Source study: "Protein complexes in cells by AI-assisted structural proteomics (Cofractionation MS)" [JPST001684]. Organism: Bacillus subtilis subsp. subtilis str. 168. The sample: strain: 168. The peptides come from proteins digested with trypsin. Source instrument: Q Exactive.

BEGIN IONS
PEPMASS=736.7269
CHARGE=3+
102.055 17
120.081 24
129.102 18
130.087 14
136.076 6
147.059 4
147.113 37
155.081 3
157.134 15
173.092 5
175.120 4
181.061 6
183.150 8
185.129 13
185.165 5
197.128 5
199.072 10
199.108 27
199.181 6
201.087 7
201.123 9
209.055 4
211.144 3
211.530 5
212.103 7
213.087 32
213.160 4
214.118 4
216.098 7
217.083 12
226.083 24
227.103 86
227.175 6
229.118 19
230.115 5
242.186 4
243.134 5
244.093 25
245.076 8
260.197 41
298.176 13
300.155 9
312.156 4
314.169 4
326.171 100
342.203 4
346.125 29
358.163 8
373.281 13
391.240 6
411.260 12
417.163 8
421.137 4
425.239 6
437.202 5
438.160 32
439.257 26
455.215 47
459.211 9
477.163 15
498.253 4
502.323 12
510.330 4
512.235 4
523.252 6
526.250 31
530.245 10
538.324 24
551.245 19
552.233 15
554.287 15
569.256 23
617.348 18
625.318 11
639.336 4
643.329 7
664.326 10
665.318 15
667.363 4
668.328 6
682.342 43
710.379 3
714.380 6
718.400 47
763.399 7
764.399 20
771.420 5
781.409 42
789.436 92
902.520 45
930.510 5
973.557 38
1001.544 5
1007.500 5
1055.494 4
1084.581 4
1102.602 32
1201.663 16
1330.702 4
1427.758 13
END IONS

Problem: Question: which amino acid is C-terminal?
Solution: K, lysine.

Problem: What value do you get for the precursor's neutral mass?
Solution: 2207.159 Da, obtained as 3 × (m/z − 1.00728).

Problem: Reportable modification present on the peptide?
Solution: The answer is no.

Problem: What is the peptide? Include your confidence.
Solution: ENPDLIVPEVEAIATDELLK (confidence 99%)

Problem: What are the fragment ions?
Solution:
y1: 147.11
y2: 260.20
y3: 373.28
y4: 502.32
y5: 617.35
y6: 718.40
y7: 789.44
y8: 902.52
y9: 973.56
y10: 1102.60
y11: 1201.66
y12: 1330.70
y13: 1427.76
y13²⁺: 714.38
b2: 244.09
b5: 569.26
b6: 682.34
b7: 781.41
b9: 1007.50
y1-H2O: 129.10
y1-NH3: 130.09
y2-H2O: 242.19
y7-H2O: 771.42
y10-H2O: 1084.58
b2-H2O: 226.08
b4-H2O: 438.16
b5-H2O: 551.25
b5-NH3: 552.23
b6-H2O: 664.33
b6-NH3: 665.32
b7-H2O: 763.40
a1: 102.06
a2: 216.10
internal AT-H2O: 155.08
internal AI-CO: 157.13
internal AT: 173.09
internal AI: 185.13
internal IV-CO: 185.17
internal VP: 197.13
internal TD-H2O: 199.07
internal PE-CO: 199.11
internal LI-CO: 199.18
internal EA: 201.09
internal DL-CO: 201.12
internal NP: 212.10
internal PD: 213.09
internal IV: 213.16
internal TD: 217.08
internal PE: 227.10
internal LI: 227.18
internal DL: 229.12
internal EL: 243.13
internal DE: 245.08
internal VEA: 300.16
internal EAI: 314.17
internal PDL: 326.17
internal DLI: 342.20
internal TDE: 346.13
internal EVE: 358.16
internal ATDE: 417.16
internal VPEV: 425.24
internal PDLI: 439.26
internal PEVE: 455.22
internal TDEL: 459.21
internal PEVEA: 526.25
internal PDLIV: 538.32
internal PEVEAI: 639.34

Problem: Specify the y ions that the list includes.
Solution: y1, y2, y3, y4, y5, y6, y7, y8, y9, y10, y11, y12 and y13.

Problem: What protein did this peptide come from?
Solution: Formate-dependent phosphoribosylglycinamide formyltransferase (purT, P39771), residues 66 to 85.